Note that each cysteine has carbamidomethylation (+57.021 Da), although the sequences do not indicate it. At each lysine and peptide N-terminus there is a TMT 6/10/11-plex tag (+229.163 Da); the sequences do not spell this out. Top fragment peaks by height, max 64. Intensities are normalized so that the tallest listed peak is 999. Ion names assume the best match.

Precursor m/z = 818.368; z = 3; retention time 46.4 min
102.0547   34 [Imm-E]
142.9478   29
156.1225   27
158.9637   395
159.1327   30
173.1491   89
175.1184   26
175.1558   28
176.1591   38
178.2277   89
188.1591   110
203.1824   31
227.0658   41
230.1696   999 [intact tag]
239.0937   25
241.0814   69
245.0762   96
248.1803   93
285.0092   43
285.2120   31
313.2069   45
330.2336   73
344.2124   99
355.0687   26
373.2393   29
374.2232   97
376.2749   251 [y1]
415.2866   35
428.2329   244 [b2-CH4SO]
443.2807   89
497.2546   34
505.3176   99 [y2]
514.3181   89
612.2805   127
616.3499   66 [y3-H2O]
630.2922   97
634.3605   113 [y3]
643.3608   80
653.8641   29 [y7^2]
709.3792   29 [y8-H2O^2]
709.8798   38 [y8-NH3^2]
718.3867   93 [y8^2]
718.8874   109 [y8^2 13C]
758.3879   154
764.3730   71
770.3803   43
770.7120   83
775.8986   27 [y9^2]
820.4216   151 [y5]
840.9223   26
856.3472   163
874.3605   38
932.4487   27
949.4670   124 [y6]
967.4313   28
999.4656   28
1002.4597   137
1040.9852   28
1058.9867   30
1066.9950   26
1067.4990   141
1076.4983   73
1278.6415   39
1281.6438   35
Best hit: M(ox)DS(ph)DEDEKEGEEEK (very strong, 99%)
Elemental formula: C88[13C]12H161N19[15N]3O44PS | Calculated mass: 2452.0809 Da | Bond coverage: 8 of 13 | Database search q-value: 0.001 | Source protein: Protein IWS1 homolog (IWS1, Q96ST2) | Position in protein: 375-388 | Measured neutral mass: 2452.082 Da

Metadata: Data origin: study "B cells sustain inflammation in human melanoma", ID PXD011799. The origin of the sample is Homo sapiens. Experimental condition: material: EBV-immortalized B cells (peripheral blood and tumor-associated); extract: TiO2 phosphopeptide enrichment; fraction: 9. Cleaved with trypsin. Tandem mass spectra were obtained on Orbitrap Fusion Lumos by means of HCD fragmentation.